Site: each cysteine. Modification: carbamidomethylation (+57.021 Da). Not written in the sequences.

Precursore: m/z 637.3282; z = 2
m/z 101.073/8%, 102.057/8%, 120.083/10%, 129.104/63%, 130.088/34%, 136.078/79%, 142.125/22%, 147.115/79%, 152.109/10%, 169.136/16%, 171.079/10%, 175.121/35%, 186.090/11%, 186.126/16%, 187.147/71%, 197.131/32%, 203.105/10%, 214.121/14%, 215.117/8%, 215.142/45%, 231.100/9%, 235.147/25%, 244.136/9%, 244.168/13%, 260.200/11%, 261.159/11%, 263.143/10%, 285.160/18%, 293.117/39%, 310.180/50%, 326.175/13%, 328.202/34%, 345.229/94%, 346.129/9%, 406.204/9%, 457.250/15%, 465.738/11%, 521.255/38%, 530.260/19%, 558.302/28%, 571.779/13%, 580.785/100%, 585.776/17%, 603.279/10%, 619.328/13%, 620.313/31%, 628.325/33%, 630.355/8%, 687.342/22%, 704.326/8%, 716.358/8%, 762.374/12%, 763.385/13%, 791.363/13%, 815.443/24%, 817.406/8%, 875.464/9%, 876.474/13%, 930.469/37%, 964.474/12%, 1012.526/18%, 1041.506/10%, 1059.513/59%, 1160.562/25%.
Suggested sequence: LTEDKETFYK
Confidence: confident, 99%
Mods: none | Elemental formula: C58H88N12O20 | Calculated mass: 1272.6238 Da | Matched intensity: 62% | Cleavages seen: 9 of 9 | From protein: 5-bromo-4-chloroindolyl phosphate hydrolysis family protein (RAK27_16025, A0AAW9JTI7) | Residues: 76-85 | Species: Carnobacterium maltaromaticum | Measured neutral mass: 1272.642 Da
Peaks accounted for: 147.12 is y1, 310.18 is y2, 457.25 is y3, 558.30 is y4, 687.34 is y5, 815.44 is y6, 930.47 is y7, 465.74 is y7²⁺, 1059.51 is y8, 530.26 is y8²⁺, 1160.56 is y9, 580.79 is y9²⁺, 215.14 is b2, 716.36 is b6, 817.41 is b7, 964.47 is b8, 129.10 is y1-H2O, 130.09 is y1-NH3, 1041.51 is y8-H2O, 521.26 is y8-H2O²⁺, 571.78 is y9-H2O²⁺, 197.13 is b2-H2O, 326.18 is b3-H2O, 187.15 is a2, 628.33 is parent-H2O²⁺, 203.11 is internal TE-CO, 231.10 is internal TE, 346.13 is internal TED, 102.06 is imm. E, 120.08 is imm. F, 136.08 is imm. Y

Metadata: Recorded for this sample: material: bacterial cells; medium: meat simulation medium; time: exponential growth phase. Enzyme used for proteolysis: trypsin. Fragmentation by HCD; spectra measured on Q Exactive HF-X.